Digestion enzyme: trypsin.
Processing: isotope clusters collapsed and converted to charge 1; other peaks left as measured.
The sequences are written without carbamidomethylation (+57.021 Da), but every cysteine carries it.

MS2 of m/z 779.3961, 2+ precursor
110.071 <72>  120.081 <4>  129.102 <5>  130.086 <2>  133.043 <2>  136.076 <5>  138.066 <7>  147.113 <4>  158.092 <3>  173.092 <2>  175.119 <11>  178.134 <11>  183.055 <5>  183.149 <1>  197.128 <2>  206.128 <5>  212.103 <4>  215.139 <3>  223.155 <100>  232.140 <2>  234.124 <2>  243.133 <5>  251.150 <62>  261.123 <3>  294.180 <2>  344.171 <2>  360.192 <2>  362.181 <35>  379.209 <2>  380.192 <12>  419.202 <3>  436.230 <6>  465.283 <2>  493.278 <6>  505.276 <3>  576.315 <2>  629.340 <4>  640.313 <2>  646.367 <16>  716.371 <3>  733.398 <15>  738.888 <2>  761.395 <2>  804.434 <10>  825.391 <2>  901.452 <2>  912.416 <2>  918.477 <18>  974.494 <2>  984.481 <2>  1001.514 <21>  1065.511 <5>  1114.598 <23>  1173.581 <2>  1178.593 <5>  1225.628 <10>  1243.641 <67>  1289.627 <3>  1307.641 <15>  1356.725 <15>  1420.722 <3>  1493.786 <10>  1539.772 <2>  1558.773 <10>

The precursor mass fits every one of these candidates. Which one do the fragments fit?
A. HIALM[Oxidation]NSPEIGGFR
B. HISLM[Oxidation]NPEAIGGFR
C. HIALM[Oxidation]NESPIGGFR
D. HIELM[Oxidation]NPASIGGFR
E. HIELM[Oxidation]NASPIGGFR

E, which is HIELM[Oxidation]NASPIGGFR. b and y ions matched in the spectrum: 6 for A, 6 for B, 10 for C, 13 for D and 17 for E.

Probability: 99%
Annotated peaks:
110.071 → Imm-H
120.081 → Imm-F
158.092 → y1-NH3
175.119 → y1
215.139 → IE-CO internal
223.155 → a2
243.133 → IE internal
251.150 → b2
362.181 → b3-H2O
379.209 → y3
380.192 → b3
419.202 → y4-NH3
436.230 → y4
465.283 → a4
493.278 → b4
576.315 → b5-CH4SO
629.340 → y6-NH3
640.313 → b5
646.367 → y6
716.371 → y7-NH3
733.398 → y7
761.395 → b7-CH4SO
804.434 → y8
825.391 → b7
901.452 → y9-NH3
912.416 → b8
918.477 → y9
1001.514 → y10-CH4SO
1065.511 → y10
1114.598 → y11-CH4SO
1178.593 → y11
1243.641 → y12-CH4SO
1289.627 → y12-H2O
1307.641 → y12
1356.725 → y13-CH4SO
1420.722 → y13